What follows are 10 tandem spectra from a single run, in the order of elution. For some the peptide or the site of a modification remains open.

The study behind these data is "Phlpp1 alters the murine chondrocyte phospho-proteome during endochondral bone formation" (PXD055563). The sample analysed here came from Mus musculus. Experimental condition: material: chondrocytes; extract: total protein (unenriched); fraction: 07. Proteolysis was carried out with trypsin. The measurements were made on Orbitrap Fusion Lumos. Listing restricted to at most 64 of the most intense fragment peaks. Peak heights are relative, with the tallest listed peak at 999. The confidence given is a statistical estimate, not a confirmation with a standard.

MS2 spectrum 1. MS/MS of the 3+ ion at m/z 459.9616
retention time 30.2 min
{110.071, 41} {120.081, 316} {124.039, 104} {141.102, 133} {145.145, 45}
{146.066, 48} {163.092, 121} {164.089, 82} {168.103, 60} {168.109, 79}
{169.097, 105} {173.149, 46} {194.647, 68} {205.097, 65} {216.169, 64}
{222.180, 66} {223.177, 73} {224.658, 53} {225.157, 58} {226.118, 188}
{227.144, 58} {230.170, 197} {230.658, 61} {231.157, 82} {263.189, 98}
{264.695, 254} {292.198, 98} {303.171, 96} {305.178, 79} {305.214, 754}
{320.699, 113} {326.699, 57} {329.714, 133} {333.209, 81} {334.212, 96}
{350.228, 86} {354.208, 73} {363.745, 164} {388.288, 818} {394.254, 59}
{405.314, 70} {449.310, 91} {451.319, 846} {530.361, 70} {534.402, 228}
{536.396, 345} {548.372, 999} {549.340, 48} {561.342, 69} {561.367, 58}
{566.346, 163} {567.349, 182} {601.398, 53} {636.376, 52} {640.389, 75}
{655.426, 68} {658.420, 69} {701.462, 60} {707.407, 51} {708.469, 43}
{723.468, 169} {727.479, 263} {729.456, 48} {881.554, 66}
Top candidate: K(tmtpro)PAGATPK(tmtpro) [fairly confident]
Explained intensity: 36%; Order taken from the database: K1-P2
Marked peaks: 548.372 [y2]; 451.319 [y1]; 305.214 [cleaved tag]; 226.118 [int PAG]; 329.714 [b4^2]; 292.198 [b3-H2O^2]; 530.361 [b2]; 405.314 [a1]; 658.420 [b4]; 701.462 [a5]; 601.398 [b3]; 729.456 [b5]

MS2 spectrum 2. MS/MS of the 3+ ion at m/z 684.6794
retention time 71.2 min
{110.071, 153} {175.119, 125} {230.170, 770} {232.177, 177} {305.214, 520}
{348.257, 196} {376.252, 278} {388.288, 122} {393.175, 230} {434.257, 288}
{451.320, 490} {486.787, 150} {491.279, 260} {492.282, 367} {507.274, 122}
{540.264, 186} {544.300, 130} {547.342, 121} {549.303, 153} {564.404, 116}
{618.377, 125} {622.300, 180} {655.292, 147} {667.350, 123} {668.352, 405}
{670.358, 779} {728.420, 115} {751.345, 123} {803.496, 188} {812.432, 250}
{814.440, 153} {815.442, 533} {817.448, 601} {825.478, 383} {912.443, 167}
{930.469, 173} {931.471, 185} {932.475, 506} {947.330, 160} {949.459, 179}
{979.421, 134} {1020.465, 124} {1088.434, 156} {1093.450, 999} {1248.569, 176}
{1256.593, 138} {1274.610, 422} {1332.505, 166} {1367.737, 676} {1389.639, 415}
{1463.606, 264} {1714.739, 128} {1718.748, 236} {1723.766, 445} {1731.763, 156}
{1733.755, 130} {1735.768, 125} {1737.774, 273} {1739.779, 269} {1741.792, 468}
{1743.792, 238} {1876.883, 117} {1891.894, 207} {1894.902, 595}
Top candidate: (tmtpro)-SDDEVDDSAVELK(tmtpro) with a sodium ion in place of a proton (+21.982 Da); the site is not settled [tentative]
Marked peaks: 305.214 [cleaved tag]; 451.320 [y1]; 622.300 [b3]; 544.300 [y7^2]; 751.345 [b4]; 507.274 [b2]; 564.404 [y2]

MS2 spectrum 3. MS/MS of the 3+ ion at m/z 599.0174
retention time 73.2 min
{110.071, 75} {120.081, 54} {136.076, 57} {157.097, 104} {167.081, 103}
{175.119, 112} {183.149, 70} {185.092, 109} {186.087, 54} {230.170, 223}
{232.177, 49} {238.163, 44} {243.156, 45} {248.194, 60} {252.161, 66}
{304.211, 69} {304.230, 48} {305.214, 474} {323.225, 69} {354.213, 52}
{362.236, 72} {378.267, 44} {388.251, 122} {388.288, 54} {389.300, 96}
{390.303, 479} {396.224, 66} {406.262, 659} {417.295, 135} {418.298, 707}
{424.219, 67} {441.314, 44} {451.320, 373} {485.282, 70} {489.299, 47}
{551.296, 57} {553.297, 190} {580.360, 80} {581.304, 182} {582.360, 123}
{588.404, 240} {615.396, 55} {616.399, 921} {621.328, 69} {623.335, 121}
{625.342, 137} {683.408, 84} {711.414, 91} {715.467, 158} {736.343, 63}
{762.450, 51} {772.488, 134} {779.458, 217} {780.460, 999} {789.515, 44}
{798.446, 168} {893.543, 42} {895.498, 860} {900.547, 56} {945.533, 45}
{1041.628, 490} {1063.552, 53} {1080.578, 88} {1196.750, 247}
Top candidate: (tmtpro)-TPIVGQPSIP(ox)GGPVR [leaning]
Marked peaks: 616.399 [b3]; 895.498 [y9]; 406.262 [b1]; 305.214 [cleaved tag]; 588.404 [a3]; 581.304 [y6-NH3]; 798.446 [y8]; 715.467 [b4]; 772.488 [b5]; 175.119 [y1]; 711.414 [y7]; 1080.578 [y11]; 485.282 [y5]; 424.219 [int P(ox)GGPV]; 900.547 [b6]; 1063.552 [y11-NH3]; 354.213 [y3-NH3]; 378.267 [a1]

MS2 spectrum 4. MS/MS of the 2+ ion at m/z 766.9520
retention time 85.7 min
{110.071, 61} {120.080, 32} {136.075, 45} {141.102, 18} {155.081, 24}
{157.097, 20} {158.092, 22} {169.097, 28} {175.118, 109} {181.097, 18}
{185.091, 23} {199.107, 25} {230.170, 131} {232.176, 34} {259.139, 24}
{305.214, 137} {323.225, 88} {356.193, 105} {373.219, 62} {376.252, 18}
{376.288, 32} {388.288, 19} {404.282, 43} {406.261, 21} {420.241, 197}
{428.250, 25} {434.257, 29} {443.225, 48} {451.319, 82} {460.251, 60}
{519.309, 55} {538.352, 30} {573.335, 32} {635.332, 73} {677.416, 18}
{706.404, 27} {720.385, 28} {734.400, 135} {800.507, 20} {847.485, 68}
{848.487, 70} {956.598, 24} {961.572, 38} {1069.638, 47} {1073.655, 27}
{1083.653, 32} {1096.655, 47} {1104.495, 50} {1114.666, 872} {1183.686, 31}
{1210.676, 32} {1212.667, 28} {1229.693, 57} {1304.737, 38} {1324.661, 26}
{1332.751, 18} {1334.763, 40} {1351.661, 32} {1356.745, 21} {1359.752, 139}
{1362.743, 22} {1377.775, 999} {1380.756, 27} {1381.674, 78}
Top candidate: (tmtpro)-N(deam)GTGVLILSPTR [confident]
Explained intensity: 25%; Source protein: ATP-dependent RNA helicase DDX18 (Ddx18, Q8K363); Location: 240-251; Order taken from the database: G2-G4, P10-T11
Marked peaks: 420.241 [b1]; 305.214 [cleaved tag]; 734.400 [b5]; 175.118 [y1]; 356.193 [y3-NH3]; 635.332 [b4]; 848.487 [b6 isotope]; 847.485 [b6]; 373.219 [y3]; 460.251 [y4]; 443.225 [y4-NH3]; 573.335 [y5]; 1073.655 [b8]; 706.404 [a5]; 259.139 [y2-NH3]; 158.092 [y1-NH3]

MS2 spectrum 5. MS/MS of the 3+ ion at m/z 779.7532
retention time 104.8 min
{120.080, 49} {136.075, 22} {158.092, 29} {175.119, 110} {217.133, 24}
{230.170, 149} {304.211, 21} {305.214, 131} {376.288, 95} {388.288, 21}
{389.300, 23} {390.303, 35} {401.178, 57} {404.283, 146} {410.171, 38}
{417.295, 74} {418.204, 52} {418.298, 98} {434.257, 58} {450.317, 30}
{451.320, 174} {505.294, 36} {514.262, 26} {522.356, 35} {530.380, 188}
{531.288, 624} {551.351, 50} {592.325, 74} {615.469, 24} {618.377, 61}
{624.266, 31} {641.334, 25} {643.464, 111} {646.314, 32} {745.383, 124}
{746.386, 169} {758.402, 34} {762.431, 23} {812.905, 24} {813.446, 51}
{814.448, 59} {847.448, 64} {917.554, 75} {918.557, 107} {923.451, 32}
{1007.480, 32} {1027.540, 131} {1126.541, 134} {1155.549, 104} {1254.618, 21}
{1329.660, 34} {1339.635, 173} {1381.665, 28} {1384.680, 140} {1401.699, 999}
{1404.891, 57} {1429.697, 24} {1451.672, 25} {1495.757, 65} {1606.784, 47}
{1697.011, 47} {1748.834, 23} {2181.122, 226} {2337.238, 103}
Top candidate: (tmtpro)-EALLGVQEDVDEYVK(tmtpro) plus a sodium ion in place of a proton (+21.982 Da), site not determined [tentative]
Marked peaks: 451.320 [y1]; 305.214 [cleaved tag]; 2337.238 [p]; 1495.757 [b11]; 618.377 [b3]; 434.257 [b1]; 1606.784 [y11]; 505.294 [b2]; 136.075 [imm(Y)]

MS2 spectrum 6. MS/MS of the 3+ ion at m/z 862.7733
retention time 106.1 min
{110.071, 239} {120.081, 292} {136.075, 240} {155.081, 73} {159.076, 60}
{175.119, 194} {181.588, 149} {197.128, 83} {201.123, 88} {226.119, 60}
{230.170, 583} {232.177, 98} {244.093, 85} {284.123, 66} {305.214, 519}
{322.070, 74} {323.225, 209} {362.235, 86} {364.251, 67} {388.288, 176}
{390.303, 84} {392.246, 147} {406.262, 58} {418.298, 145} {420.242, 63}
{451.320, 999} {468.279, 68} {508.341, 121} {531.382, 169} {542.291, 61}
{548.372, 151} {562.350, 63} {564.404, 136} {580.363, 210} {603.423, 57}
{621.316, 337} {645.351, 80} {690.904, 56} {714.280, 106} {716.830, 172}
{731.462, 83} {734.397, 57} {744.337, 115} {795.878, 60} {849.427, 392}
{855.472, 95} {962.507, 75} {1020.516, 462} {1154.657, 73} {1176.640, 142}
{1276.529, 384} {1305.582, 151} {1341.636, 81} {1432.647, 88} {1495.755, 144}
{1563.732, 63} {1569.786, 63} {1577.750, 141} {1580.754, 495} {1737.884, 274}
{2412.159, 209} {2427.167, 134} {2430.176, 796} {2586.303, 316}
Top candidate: (tmtpro)-SNDIDLEGFDSVISSTEK(tmtpro) and a sodium ion in place of a proton (+21.982 Da), position not fixed by the fragments [fairly confident]
Source protein: SH3 domain-containing kinase-binding protein 1 (Sh3kbp1, Q8R550); Location: 502-519
Marked peaks: 451.320 [y1]; 305.214 [cleaved tag]; 849.427 [b5]; 621.316 [b3]; 2586.303 [p]; 120.081 [imm(F)]; 1737.884 [y13]; 580.363 [y2]; 392.246 [b1]; 1495.755 [y11]; 855.472 [y5]; 1432.647 [b10]; 962.507 [b6]; 1154.657 [y8]; 364.251 [a1]; 562.350 [y2-H2O]; 734.397 [b4]

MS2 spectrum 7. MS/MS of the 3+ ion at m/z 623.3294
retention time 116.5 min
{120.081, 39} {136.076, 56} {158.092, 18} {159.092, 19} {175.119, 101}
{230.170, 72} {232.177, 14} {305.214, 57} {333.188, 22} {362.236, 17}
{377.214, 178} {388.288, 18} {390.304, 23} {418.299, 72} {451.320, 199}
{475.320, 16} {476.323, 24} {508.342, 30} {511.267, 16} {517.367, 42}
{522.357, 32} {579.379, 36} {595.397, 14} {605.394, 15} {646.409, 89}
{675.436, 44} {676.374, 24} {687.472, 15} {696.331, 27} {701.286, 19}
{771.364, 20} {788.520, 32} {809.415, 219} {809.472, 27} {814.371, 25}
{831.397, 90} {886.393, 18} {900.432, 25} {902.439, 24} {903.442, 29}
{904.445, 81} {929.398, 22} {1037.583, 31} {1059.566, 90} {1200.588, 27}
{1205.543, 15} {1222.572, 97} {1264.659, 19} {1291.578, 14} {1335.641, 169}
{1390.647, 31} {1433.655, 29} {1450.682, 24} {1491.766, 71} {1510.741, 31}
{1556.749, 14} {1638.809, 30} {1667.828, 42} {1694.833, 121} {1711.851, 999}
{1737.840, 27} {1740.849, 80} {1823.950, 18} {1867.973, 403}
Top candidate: (tmtpro)-IVEYLDIGFDTTR, carrying a sodium ion in place of a proton (+21.982 Da) at an undetermined site [fairly confident]
Source protein: Collagen alpha-3(VI) chain (Col6a3, E9PWQ3); Location: 1255-1267
Marked peaks: 1867.973 [p]; 809.415 [y7]; 377.214 [y3]; 175.119 [y1]; 1222.572 [y10]; 1059.566 [b6]; 646.409 [b3]; 418.299 [b1]; 1491.766 [b10]; 305.214 [cleaved tag]; 136.076 [imm(Y)]; 517.367 [b2]; 120.081 [imm(F)]; 1433.655 [y12-NH3]; 809.472 [b4]; 696.331 [y6]; 1450.682 [y12]; 390.304 [a1]; 929.398 [y8-NH3]; 158.092 [y1-NH3]; 1205.543 [y10-NH3]

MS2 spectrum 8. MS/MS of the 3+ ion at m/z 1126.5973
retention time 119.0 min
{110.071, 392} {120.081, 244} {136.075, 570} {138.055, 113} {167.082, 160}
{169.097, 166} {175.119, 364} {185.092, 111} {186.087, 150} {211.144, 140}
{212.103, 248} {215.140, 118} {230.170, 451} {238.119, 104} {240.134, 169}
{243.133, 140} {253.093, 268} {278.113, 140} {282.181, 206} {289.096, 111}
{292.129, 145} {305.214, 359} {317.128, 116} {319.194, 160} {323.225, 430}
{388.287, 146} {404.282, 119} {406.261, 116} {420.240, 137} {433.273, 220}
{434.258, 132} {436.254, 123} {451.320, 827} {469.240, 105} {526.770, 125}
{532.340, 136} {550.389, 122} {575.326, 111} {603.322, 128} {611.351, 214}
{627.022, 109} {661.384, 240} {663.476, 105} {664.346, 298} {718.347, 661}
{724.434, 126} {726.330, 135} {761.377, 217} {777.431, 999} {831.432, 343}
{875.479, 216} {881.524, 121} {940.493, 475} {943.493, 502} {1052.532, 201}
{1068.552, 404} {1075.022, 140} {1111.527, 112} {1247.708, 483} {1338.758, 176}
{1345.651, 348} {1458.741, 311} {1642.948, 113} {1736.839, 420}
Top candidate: (tmtpro)-ETELYQYNILEMNAIPAAQGVLC(cam)K(tmtpro) picked at isotope +1 [fairly confident]
Explained intensity: 39%; Source protein: Superkiller complex protein 3 (Skic3, F8VPK0); Location: 948-971; Order taken from the database: T2-E3, Y7-N8, L10-I15, P16-V21
Marked peaks: 777.431 [b4]; 451.320 [y1]; 136.075 [imm(Y)]; 1247.708 [y9]; 940.493 [b5]; 1068.552 [b6]; 305.214 [cleaved tag]; 1345.651 [b8]; 1458.741 [b9]; 664.346 [b3]; 611.351 [y2]; 282.181 [int AIP]; 240.134 [int PAA]; 434.258 [b1]; 724.434 [y3]; 317.128 [int MNA]; 406.261 [a1]

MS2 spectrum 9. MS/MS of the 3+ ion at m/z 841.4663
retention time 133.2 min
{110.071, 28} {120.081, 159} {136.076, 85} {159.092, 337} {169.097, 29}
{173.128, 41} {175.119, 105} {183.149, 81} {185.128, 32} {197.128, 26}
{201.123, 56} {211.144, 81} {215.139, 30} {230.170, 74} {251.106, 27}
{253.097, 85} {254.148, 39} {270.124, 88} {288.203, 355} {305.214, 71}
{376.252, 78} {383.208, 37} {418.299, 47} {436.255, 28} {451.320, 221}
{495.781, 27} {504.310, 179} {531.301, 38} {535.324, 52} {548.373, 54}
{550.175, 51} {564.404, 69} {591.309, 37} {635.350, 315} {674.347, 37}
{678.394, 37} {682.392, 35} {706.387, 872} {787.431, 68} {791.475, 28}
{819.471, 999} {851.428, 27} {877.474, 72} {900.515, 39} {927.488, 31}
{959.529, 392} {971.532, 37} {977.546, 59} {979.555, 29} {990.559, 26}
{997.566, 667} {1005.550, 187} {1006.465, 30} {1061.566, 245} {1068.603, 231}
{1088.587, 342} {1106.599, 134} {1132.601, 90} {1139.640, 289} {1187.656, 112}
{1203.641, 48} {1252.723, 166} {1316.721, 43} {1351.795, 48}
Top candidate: (tmtpro)-AQMALWTVLAAPLLM(ox)STDLR picked at isotope +1 [confident]
Explained intensity: 77%; Source protein: Alpha-N-acetylgalactosaminidase (Naga, Q9QWR8); Location: 268-287; Order taken from the database: P12-L13, L14-M15, S16-D18
Marked peaks: 819.471 [b5]; 706.387 [b4]; 997.566 [y9-CH4SO]; 288.203 [y2]; 1088.587 [b7-H2O]; 159.092 [imm(W)]; 635.350 [b3]; 1139.640 [y11-CH4SO]; 1061.566 [y9]; 1068.603 [y10-CH4SO]; 1005.550 [b6]; 504.310 [b2]; 1252.723 [y12-CH4SO]; 1106.599 [b7]; 1187.656 [b8-H2O]; 175.119 [y1]; 1132.601 [y10]; 183.149 [int PL-CO]; 211.144 [int PL]; 376.252 [b1]; 305.214 [cleaved tag]; 787.431 [y7-CH4SO]; 201.123 [int TV]; 1351.795 [y13-CH4SO]; 1203.641 [y11]; 1316.721 [y12]; 173.128 [int TV-CO]; 900.515 [y8-CH4SO]; 674.347 [y6-CH4SO]; 591.309 [y5]; 678.394 [a4]; 185.128 [int AL]; 169.097 [int AP]; 791.475 [a5]; 851.428 [y7]

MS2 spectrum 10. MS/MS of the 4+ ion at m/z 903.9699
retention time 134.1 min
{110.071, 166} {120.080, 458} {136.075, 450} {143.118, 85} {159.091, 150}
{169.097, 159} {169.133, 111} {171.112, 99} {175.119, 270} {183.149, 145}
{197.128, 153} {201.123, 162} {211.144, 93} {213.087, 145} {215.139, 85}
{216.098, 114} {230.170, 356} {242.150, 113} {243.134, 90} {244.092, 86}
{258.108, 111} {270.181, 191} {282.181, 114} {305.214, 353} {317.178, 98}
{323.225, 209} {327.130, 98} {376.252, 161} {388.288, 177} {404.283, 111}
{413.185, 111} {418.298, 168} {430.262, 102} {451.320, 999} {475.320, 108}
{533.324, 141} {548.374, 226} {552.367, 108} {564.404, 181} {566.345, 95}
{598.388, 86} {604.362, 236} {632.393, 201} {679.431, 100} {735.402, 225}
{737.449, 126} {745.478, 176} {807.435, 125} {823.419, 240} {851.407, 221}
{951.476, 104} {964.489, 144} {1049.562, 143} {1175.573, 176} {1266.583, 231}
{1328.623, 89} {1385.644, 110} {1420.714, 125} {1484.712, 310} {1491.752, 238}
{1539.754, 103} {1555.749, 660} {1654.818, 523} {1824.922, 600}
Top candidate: no confident match